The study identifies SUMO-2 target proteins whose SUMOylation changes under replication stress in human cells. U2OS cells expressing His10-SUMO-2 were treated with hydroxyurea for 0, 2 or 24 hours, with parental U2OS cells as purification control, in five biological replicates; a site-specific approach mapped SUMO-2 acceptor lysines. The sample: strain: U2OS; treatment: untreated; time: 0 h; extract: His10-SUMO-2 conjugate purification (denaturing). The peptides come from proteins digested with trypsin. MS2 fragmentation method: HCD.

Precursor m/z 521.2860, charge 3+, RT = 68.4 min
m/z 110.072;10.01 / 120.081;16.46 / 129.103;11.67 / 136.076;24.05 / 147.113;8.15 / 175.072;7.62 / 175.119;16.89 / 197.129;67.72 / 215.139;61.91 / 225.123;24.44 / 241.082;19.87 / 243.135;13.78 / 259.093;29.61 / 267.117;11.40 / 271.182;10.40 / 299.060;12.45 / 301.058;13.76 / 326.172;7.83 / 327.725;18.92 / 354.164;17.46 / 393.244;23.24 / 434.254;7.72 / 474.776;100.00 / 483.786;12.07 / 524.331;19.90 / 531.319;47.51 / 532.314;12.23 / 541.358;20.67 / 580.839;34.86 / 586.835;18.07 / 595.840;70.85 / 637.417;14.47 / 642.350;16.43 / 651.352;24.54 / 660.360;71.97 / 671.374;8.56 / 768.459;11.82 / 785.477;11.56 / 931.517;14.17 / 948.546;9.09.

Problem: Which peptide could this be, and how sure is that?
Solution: ELEEIYMLPRIR
ID confidence: 0.99
Other possibilities: -

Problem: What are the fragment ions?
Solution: 136.076 (imm(Y)), 175.119 (y1), 215.139 (a2), 225.123 (b2-H2O), 241.082 (internal EE-H2O), 243.135 (b2), 259.093 (internal EE), 271.182 (y4++), 327.725 (y5++), 354.164 (b3-H2O), 393.244 (y6++), 474.776 (y7++), 524.331 (y4-NH3), 531.319 (y8++), 541.358 (y4), 586.835 (y9-H2O++), 595.840 (y9++), 637.417 (y5-NH3), 651.352 (y10-H2O++), 660.360 (y10++), 768.459 (y6-NH3), 785.477 (y6), 931.517 (y7-NH3), 948.546 (y7)

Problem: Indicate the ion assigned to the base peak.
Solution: m/z 474.776 is assigned as y7++, that is, the last 7 residues (YMLPRIR), charge 2+.